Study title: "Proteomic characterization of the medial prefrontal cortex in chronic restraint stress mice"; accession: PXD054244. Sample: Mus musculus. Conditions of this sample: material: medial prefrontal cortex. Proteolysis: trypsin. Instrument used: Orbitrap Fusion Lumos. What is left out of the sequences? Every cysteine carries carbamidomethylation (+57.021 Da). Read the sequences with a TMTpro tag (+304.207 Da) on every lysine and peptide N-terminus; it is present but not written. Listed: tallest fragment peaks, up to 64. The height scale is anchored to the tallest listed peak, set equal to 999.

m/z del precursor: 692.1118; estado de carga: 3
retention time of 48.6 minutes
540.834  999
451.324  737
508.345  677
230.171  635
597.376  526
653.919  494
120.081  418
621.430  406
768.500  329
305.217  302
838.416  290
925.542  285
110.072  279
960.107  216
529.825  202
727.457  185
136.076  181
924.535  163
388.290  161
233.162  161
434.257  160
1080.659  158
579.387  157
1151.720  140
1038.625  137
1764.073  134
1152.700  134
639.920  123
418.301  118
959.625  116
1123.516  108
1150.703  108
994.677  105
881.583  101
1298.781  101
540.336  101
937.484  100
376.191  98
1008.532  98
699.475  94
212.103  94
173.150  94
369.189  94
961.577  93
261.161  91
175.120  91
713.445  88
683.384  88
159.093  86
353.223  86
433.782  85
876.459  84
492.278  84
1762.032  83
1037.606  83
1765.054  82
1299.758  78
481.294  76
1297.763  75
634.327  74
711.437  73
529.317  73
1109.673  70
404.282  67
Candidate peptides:
#1 EKVDLLFLGK | high, 99%
Calculated monoisotopic mass: 2073.3019 Da | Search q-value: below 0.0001 | Residues the ladder does not order: V3-D4
What each peak is:
m/z 120.081: imm F
m/z 261.161: internal-LF
m/z 305.217: intact tag
m/z 433.782: b2²⁺
m/z 434.257: b1
m/z 451.324: y1
m/z 508.345: y2
m/z 540.834: b4²⁺
m/z 597.376: b5²⁺
m/z 621.430: y3
m/z 653.919: b6²⁺
m/z 727.457: b7²⁺
m/z 768.500: y4
m/z 881.583: y5
m/z 994.677: y6
m/z 1080.659: b4